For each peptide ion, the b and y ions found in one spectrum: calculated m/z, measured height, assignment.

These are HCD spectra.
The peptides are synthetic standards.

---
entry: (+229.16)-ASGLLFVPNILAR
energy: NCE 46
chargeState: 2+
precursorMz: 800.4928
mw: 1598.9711
data:
  175.119: 58  # y1
  246.156: 10  # y2
  301.207: 30  # b1
  342.214: 8  # y6 2+
  359.240: 8  # y3
  388.239: 21  # b2
  445.261: 47  # b3
  472.324: 6  # y4
  558.345: 87  # b4
  586.367: 2  # y5
  671.429: 100  # b5
  683.420: 24  # y6
  782.488: 6  # y7
  818.497: 60  # b6
  917.566: 18  # b7
  929.557: 7  # y8
  1042.641: 4  # y9
  1128.661: 1  # b9
  1155.725: 2  # y10
  1212.746: 3  # y11
  1299.778: 4  # y12
  1425.867: 1  # b12

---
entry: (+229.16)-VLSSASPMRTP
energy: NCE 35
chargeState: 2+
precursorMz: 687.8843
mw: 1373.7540
data:
  116.071: 20  # y1
  217.118: 16  # y2
  329.239: 100  # b1
  373.219: 3  # y3
  442.323: 44  # b2
  504.260: 3  # y4
  529.355: 19  # b3
  579.829: 71  # b9 2+
  601.313: 18  # y5
  630.353: 20  # b10 2+
  687.424: 29  # b5
  759.382: 6  # y7
  774.456: 66  # b6
  846.414: 14  # y8
  933.446: 32  # y9
  1002.549: 15  # b8
  1046.530: 50  # y10

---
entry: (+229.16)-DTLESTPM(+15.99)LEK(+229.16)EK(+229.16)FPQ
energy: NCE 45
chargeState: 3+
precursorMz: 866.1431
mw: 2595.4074
data:
  147.076: 23  # y1
  244.129: 49  # y2
  345.197: 100  # b1
  391.198: 5  # y3
  446.245: 70  # b2
  559.329: 47  # b3
  617.882: 2  # y6 2+
  688.371: 53  # b4
  748.456: 8  # y4
  775.404: 26  # b5
  812.463: 2  # y9 2+
  876.451: 15  # b6
  877.498: 7  # y5

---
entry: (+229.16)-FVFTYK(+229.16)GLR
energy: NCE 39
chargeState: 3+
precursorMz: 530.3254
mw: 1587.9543
data:
  175.119: 100  # y1
  288.203: 3  # y2
  345.224: 10  # y3
  351.745: 5  # y4 2+
  377.239: 38  # b1
  433.276: 8  # y5 2+
  476.307: 42  # b2
  483.800: 8  # y6 2+
  557.335: 21  # y7 2+
  606.869: 32  # y8 2+
  622.876: 31  # b6 2+
  623.375: 41  # b3
  651.387: 51  # b7 2+
  702.482: 2  # y4
  707.929: 35  # b8 2+
  724.423: 13  # b4
  865.546: 3  # y5
  887.486: 3  # b5
  966.593: 4  # y6
  1113.662: 6  # y7
  1212.730: 2  # y8

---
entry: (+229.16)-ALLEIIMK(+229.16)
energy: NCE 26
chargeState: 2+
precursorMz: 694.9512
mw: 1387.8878
data:
  301.207: 62  # b1
  376.276: 92  # y1
  414.291: 74  # b2
  507.316: 82  # y2
  527.375: 78  # b3
  620.400: 95  # y3
  656.418: 100  # b4
  733.484: 67  # y4
  769.502: 83  # b5
  862.527: 91  # y5
  882.586: 87  # b6
  975.611: 88  # y6
  1013.627: 51  # b7
  1088.695: 51  # y7

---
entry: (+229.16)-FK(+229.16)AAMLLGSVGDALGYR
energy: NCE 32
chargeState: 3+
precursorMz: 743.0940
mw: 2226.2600
data:
  175.119: 16  # y1
  338.182: 2  # y2
  367.752: 7  # b2 2+
  377.239: 6  # b1
  395.204: 6  # y3
  403.270: 16  # b3 2+
  438.789: 59  # b4 2+
  504.309: 100  # b5 2+
  508.288: 4  # y4
  560.851: 100  # b6 2+
  579.325: 60  # y5
  617.393: 46  # b7 2+
  645.904: 33  # b8 2+
  689.420: 26  # b9 2+
  694.352: 5  # y6
  734.497: 2  # b2
  738.954: 4  # b10 2+
  751.373: 30  # y7
  767.465: 4  # b11 2+
  805.534: 4  # b3
  824.978: 31  # b12 2+
  850.442: 14  # y8
  860.497: 12  # b13 2+
  876.571: 7  # b4
  917.039: 3  # b14 2+
  926.022: 6  # y16 2+
  937.474: 13  # y9
  994.495: 64  # y10
  1007.611: 11  # b5
  1027.081: 4  # b16 2+
  1107.579: 29  # y11
  1120.695: 6  # b6
  1220.663: 14  # y12
  1233.779: 2  # b7
  1290.801: 2  # b8
  1351.704: 8  # y13
  1422.741: 4  # y14
  1493.778: 5  # y15

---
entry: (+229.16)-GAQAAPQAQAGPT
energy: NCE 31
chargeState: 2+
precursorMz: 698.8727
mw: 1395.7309
data:
  217.118: 100  # y2
  274.140: 29  # y3
  345.177: 7  # y4
  557.324: 14  # b4
  628.362: 100  # b5
  924.510: 21  # b8
  1052.569: 29  # b9
  1123.606: 29  # b10
  1180.627: 36  # b11